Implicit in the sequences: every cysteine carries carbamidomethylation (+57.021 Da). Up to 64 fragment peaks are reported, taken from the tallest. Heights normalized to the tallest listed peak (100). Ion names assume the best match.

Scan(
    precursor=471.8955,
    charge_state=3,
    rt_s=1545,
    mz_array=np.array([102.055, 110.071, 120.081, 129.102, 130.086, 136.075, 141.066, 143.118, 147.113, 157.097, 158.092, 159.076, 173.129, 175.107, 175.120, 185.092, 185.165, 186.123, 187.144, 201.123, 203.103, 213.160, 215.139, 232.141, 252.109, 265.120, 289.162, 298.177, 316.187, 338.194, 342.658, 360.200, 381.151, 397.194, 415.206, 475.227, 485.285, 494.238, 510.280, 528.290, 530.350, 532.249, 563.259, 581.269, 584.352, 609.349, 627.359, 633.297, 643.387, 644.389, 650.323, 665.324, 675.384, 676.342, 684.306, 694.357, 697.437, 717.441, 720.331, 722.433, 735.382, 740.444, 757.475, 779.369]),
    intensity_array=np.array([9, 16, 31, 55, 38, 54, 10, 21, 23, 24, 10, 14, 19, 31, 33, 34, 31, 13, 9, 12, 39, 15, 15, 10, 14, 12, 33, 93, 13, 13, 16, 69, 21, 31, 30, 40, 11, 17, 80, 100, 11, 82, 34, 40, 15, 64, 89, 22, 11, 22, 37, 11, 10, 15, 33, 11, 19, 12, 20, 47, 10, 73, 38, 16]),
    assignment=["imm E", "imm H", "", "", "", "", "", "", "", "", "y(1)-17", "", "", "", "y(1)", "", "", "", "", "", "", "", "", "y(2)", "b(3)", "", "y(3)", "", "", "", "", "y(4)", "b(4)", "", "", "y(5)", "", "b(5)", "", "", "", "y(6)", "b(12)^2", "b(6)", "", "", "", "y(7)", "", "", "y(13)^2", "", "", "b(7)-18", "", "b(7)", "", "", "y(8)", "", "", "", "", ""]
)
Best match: GGHELSLSTGN[Deamidated]AGGR
Conf.: 99%
Alternative assignments: none close
Calculated mass: 1412.6644 Da
Intensity explained: 28%
Bond coverage: 13 of 14
Neutral mass: 1412.665 Da

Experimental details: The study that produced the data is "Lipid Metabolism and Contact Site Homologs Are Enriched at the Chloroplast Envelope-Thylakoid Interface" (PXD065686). Sample species: Lathyrus oleraceus. The sample: material: chloroplast membrane fraction; extract: sucrose gradient membrane fraction, in-gel tryptic digest. The sample was digested using trypsin. Run on Orbitrap Eclipse.